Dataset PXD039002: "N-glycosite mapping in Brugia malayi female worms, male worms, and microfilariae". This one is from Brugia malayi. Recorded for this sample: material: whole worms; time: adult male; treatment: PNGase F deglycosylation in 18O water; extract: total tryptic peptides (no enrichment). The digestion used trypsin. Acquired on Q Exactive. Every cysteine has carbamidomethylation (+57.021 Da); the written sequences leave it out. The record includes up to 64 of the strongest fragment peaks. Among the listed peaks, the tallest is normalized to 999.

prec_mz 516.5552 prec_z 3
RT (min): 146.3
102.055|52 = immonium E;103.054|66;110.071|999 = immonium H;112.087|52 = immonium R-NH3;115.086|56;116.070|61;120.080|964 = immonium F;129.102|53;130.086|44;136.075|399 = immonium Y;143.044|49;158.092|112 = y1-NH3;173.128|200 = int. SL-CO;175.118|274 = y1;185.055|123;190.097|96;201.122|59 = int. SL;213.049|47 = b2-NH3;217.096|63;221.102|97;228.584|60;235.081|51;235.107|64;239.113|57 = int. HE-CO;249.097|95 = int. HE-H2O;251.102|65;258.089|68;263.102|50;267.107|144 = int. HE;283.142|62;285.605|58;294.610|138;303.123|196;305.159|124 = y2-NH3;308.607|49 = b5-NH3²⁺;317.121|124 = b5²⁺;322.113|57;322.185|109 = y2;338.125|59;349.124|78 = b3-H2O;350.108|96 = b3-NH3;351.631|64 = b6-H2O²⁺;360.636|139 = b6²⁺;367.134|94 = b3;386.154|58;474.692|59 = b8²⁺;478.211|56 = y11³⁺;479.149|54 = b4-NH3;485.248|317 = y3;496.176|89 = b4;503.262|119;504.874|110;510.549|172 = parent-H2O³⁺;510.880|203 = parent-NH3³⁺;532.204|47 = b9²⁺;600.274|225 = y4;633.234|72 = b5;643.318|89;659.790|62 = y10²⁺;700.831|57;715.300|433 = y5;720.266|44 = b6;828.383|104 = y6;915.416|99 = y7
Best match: DNHEHSLDDYFR
Chance of being right: 99%
Mods: none; Molecular formula: C66H90N20O24; Calculated mass: 1546.6437 Da; Precursor error: +0.1 ppm; Cleavages seen: 11 of 11; Precursor neutral mass: 1546.644 Da; Order not fixed by the main ion series: none